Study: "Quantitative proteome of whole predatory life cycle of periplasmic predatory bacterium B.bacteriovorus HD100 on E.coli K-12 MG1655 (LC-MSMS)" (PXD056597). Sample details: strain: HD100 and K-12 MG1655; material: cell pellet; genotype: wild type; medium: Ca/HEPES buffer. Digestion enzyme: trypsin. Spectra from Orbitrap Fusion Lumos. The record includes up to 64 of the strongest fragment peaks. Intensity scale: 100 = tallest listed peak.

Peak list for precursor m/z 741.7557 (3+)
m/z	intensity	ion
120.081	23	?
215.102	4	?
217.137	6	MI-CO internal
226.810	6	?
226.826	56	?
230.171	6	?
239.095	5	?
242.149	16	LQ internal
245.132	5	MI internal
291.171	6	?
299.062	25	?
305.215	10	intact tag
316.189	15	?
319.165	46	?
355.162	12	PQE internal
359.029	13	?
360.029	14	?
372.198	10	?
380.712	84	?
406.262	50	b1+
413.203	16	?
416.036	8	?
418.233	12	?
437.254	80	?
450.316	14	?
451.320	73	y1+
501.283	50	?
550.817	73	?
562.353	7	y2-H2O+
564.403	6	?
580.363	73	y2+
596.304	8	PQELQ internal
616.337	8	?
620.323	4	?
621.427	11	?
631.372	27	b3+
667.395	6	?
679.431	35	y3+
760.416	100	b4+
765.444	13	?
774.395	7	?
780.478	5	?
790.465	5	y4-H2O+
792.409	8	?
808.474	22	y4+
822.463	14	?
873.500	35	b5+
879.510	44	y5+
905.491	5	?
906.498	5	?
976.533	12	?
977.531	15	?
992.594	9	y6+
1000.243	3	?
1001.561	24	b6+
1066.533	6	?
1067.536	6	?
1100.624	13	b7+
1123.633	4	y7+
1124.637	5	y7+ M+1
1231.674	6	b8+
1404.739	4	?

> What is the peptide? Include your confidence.
1. [+304.2071]-TPQELQVMIAEVEK[+304.2071] - 0.99
Probably co-isolated: [+304.2071]-EGEATLAPSLDLVGK[+304.2071]I, charge 3, m/z 741.10; its peaks: y2+ 564.403, b3+ 620.323, y3+ 621.427, b5+ 792.409, b6+ 905.491, b7+ 976.533